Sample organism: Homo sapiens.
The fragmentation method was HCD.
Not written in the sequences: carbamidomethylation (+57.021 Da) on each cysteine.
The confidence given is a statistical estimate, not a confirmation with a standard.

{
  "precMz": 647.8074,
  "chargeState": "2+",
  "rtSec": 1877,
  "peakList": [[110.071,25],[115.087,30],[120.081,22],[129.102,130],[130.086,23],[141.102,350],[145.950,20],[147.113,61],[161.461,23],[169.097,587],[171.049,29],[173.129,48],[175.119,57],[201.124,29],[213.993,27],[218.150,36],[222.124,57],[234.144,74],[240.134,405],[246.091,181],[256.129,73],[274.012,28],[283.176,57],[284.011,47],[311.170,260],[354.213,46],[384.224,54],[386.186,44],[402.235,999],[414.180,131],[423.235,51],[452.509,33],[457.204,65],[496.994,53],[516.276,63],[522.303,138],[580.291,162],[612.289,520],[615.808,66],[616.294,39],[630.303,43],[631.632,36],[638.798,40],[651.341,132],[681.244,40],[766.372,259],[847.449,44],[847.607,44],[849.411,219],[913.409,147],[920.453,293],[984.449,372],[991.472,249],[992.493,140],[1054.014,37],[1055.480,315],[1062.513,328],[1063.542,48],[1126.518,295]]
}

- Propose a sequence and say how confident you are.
  - APAAAM[Oxidation]DEVTFR | very high

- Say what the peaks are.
  175.119 [y1], 423.235 [y3], 522.303 [y4], 651.341 [y5], 766.372 [y6], 913.409 [y7], 457.204 [y7++], 984.449 [y8], 1055.480 [y9], 1126.518 [y10], 612.289 [y11++], 169.097 [b2], 240.134 [b3], 311.170 [b4], 849.411 [y7-CH4SO], 1062.513 [y10-CH4SO], 580.291 [y11-CH4SO++], 222.124 [b3-H2O], 141.102 [a2], 283.176 [a4], 615.808 [precursor-CH4SO++], 638.798 [precursor-H2O++], 173.129 [internal VT-CO], 201.124 [internal VT], 120.081 [immonium F]

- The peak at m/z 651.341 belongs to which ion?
  You are looking at y5 at m/z 651.341, which corresponds to the last 5 residues (EVTFR), charge 1+.

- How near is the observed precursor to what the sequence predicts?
  m/z calculated: 647.8084. Resulting error: -1.6 ppm.

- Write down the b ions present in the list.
  b2, b3 and b4.